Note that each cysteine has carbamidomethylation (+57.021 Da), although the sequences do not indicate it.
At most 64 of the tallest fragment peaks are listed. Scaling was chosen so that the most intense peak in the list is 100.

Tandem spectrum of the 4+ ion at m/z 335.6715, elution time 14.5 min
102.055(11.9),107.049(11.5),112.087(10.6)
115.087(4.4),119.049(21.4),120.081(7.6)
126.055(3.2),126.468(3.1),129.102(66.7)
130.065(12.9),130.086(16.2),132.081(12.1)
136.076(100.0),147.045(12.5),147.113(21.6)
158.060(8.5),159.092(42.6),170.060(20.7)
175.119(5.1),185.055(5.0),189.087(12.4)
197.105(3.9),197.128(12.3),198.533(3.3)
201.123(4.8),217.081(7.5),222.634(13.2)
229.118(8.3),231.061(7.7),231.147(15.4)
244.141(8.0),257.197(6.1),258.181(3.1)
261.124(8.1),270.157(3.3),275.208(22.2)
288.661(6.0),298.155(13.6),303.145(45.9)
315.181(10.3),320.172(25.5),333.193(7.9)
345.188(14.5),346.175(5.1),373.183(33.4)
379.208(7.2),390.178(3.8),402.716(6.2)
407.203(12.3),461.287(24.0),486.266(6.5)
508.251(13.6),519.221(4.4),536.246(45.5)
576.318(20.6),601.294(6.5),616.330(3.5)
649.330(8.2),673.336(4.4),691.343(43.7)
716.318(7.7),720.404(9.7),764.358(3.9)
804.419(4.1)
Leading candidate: YRSELDDWKK
Certainty: 99%
Mods: none
Molecular formula: C60H90N16O19
Calculated monoisotopic mass: 1338.6568 Da
Error: +0.1 ppm
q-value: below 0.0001
Protein match: MEI5 protein (SMACR_08410, A0A8S8ZLR3)
Fragment annotation: 136.076 (Imm-Y), 129.102 (y1-18), 303.145 (b2-17), 536.246 (b4), 691.343 (y5), 159.092 (Imm-W), 373.183 (internal RSE), 320.172 (b2), 461.287 (y3), 275.208 (y2), 147.113 (y1), 576.318 (y4), 130.086 (y1-17), 231.147 (y3^2), 508.251 (a4), 222.634 (y3-17^2), 189.087 (internal SE-28), 407.203 (b3), 102.055 (Imm-E), 112.087 (Imm-R-17), 315.181 (internal WK), 229.118 (internal LD), 649.330 (b5), 244.141 (internal RS), 231.061 (internal DD), 217.081 (internal SE), 379.208 (a3), 486.266 (internal RSEL), 402.716 (y6^2), 257.197 (y2-18), 288.661 (y4^2), 346.175 (y5^2), 201.123 (internal LD-28), 519.221 (b4-17), 673.336 (y5-18), 804.419 (y6), 764.358 (b6), 390.178 (b3-17), 258.181 (y2-17)

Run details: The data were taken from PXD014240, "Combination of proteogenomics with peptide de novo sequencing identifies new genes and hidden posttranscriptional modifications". Species: Sordaria macrospora. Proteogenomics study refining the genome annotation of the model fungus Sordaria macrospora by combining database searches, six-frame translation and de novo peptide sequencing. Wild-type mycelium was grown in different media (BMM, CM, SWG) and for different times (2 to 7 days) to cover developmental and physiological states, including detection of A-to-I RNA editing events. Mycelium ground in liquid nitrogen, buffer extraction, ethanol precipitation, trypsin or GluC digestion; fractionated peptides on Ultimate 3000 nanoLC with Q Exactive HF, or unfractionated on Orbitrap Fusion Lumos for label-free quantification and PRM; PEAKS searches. Sample details: strain: R19027 (wild type); genotype: wild type; genome: PRJNA391581; material: mycelium; time: 7 days; medium: BMM liquid medium; method: trypsin digestion, pH 8. Peptides were produced with trypsin as the protease.